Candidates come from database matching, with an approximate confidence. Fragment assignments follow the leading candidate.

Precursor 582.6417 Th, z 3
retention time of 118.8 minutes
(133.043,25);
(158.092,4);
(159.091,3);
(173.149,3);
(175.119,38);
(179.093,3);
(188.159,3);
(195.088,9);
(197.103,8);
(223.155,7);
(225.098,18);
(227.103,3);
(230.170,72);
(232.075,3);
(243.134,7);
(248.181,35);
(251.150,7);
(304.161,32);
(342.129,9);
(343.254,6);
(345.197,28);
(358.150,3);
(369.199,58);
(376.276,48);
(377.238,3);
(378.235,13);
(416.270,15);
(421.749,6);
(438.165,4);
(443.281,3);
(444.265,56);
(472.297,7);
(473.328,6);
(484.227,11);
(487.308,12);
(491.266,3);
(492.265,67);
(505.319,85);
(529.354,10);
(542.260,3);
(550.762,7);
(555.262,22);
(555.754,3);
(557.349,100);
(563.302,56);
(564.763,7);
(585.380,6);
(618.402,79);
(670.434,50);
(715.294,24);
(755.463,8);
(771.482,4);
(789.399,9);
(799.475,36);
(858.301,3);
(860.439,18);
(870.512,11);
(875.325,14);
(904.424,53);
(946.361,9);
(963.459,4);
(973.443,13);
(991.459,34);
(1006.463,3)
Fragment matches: 376.276 (y1 +K(tmt)), 505.319 (y2 +E), 618.402 (y3 +L), 755.463 (y4 +H), 378.235 (y4(2+)), 421.749 (y5(2+) +S), 377.238 (b1 +(tmt)-F), 492.265 (b2 +D), 563.302 (b3 +A), 789.399 (b5 +PE), 904.424 (b6 +D), 991.459 (b7 +S), 564.763 (b8(2+) +H), 487.308 (y2-18), 973.443 (b7-18), 555.754 (b8-18(2+)), 963.459 (a7), 342.129 (int. PED), 230.170 (tag ion)
Candidate: (tmt)-FDAPEDSHLEK(tmt)
Confidence: 99%
Calculated mass: 1744.9038 Da | Matched intensity: 44% | Bond coverage: 9 of 10 | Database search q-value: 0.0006 | Order not fixed by the main ion series: P4-E5

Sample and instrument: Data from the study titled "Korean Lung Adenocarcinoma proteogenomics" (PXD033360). This sample is of Homo sapiens origin. Digestion of the proteins employed trypsin. Peptides were fragmented with HCD and the spectra were recorded on Q Exactive.